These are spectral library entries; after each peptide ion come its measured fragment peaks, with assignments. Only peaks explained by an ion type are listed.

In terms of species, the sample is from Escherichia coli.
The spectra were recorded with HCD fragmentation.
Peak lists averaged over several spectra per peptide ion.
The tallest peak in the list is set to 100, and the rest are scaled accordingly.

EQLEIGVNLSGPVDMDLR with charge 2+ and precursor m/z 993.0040
155.08 22 int(GP)
169.13 30 int(PV-CO)
175.12 52 y1
197.13 30 int(PV)
201.12 23 int(LS)
228.13 17 int(NL)
240.10 24 b2-H2O
242.15 18 int(QL)
258.11 40 b2
288.20 49 y2
312.16 23 int(PVD)
353.18 36 b3-H2O
371.19 19 b3
482.23 19 b4-H2O
500.24 19 b4
534.27 23 y4
902.44 56 y8
989.47 56 y9
1102.56 26 y10
1216.60 74 y11
1372.69 100 y13
1485.77 40 y14
Confidence: 99%

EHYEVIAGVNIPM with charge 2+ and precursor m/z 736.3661
110.07 44 imm(H)
136.08 18 imm(Y)
247.11 100 y2
267.11 24 b2
430.17 20 b3
541.20 15 b4-H2O
559.22 30 b4
640.27 10 b5-H2O
658.28 32 b5
771.37 14 b6
899.43 14 b8
Confidence: 99%

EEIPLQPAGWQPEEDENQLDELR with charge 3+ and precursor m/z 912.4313
199.11 12 int(PE-CO)
227.10 20 int(PE)
229.12 11 int(LD)
231.10 12 a2
241.08 12 b2-H2O
259.09 45 b2
288.20 20 y2
372.17 11 b3
417.25 19 y3
532.27 18 y4
645.36 17 y5
710.37 22 b6
743.84 32 y12++
773.42 11 y6
887.46 18 y7
1013.46 23 y17++
1016.50 15 y8
1131.53 18 y9
1260.57 20 y10
1486.67 100 y12
Confidence: 99%

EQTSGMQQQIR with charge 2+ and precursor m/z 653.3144
102.06 41 a1
175.12 95 y1
240.10 99 b2-H2O
241.08 20 b2-NH3
258.11 53 b2
288.20 19 y2
341.15 31 b3-H2O
416.26 30 y3
485.20 19 b5-H2O
544.32 51 y4
644.80 73 p-NH3++
645.31 47 p-NH3++ iso1
672.38 66 y5
803.42 27 y6
860.44 91 y7
947.47 83 y8
1031.50 36 y9-NH3
1048.52 100 y9
Confidence: 99%